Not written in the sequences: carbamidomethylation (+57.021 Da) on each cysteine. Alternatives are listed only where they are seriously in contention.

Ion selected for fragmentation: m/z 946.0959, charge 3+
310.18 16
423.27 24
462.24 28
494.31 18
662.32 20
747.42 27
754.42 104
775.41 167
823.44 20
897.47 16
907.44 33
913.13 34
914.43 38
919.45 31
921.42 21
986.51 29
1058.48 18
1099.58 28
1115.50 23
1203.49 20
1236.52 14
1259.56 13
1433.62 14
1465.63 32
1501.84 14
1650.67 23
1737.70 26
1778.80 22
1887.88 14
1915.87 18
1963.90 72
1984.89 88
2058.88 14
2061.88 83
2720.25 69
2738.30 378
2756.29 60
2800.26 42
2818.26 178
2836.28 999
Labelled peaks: 310.18 is y2; 423.27 is y3; 494.31 is y4; 754.42 is y6; 921.42 is y7; 1058.48 is y8; 1115.50 is y9; 1259.56 is y11; 1433.62 is y13; 1650.67 is y15; 1737.70 is y16; 2061.88 is y20; 462.24 is b4; 662.32 is b6; 775.41 is b7; 986.51 is b10; 1099.58 is b11; 1778.80 is b19; 1915.87 is b20; 823.44 is y7-H3PO4; 1963.90 is y20-H3PO4; 1984.89 is b21-H3PO4; 747.42 is a7; 1887.88 is a20; 2836.28 is p
Likeliest peptide: R(+6.02)SPDEALPGGLSGCSSGSGHS(+79.97)PYALER(+6.02)
Conf.: almost certain, 99%
Other possibilities: none
Mods: a heavy SILAC label on R1, phosphorylation on S21 and a heavy SILAC label on R27; Backbone bonds with an ion: 15 of 26; From protein: Protein PRRC2B (PRRC2B, Q5JSZ5); Location: 1469-1495; Protein's organism: Homo sapiens; Neutral mass: 2835.266 Da; Order taken from the database: R1-D4, E5-A6, P8-G10, G13-C14, G17-S18, P22-Y23, E26-R27

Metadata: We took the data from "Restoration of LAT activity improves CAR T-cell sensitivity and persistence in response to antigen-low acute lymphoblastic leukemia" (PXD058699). This one is from Homo sapiens. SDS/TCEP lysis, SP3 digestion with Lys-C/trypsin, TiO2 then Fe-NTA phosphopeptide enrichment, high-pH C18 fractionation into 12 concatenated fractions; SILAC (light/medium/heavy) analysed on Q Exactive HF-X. Enzyme: trypsin. Measured on Q Exactive HF-X. The software merged each recognised isotope cluster into one peak at charge 1.